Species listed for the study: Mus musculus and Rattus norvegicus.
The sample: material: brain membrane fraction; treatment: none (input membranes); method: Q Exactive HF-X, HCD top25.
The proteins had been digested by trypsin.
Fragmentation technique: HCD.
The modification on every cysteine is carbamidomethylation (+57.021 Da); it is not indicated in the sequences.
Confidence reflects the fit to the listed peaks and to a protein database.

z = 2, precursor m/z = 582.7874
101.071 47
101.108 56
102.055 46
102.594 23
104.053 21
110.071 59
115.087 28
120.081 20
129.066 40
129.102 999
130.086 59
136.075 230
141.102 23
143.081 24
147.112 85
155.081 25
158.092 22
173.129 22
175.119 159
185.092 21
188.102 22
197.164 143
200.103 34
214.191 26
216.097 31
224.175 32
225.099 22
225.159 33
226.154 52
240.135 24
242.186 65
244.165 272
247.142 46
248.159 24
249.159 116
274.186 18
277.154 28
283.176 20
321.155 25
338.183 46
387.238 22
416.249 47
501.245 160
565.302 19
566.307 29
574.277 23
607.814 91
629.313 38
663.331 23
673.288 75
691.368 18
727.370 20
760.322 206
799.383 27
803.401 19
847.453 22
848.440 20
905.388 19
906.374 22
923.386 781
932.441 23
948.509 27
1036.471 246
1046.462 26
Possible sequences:
* KIYSGDYYR [99%]
Modifications: none
Chemical formula: C54H77N13O16
Theoretical neutral mass: 1163.5611 Da
Share of listed intensity explained: 46%
Backbone bonds with an ion: 7 of 8
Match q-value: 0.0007
Matched peaks:
101.071 47 ?
101.108 56 a1
102.055 46 ?
102.594 23 ?
104.053 21 ?
110.071 59 ?
115.087 28 ?
120.081 20 ?
129.066 40 ?
129.102 999 ?
130.086 59 ?
136.075 230 immonium Y
141.102 23 ?
143.081 24 ?
147.112 85 ?
155.081 25 ?
158.092 22 y1-NH3
173.129 22 ?
175.119 159 y1
185.092 21 ?
188.102 22 ?
197.164 143 ?
200.103 34 ?
214.191 26 a2
216.097 31 ?
224.175 32 b2-H2O
225.099 22 ?
225.159 33 b2-NH3
226.154 52 ?
240.135 24 ?
242.186 65 b2
244.165 272 ?
247.142 46 ?
248.159 24 ?
249.159 116 int IY-CO
274.186 18 ?
277.154 28 int IY
283.176 20 ?
321.155 25 y2-NH3
338.183 46 y2
387.238 22 b3-H2O
416.249 47 ?
501.245 160 y3
565.302 19 ?
566.307 29 ?
574.277 23 precursor-NH3++
607.814 91 ?
629.313 38 ?
663.331 23 ?
673.288 75 y5
691.368 18 ?
727.370 20 ?
760.322 206 y6
799.383 27 ?
803.401 19 ?
847.453 22 ?
848.440 20 ?
905.388 19 ?
906.374 22 ?
923.386 781 y7
932.441 23 ?
948.509 27 ?
1036.471 246 y8
1046.462 26 ?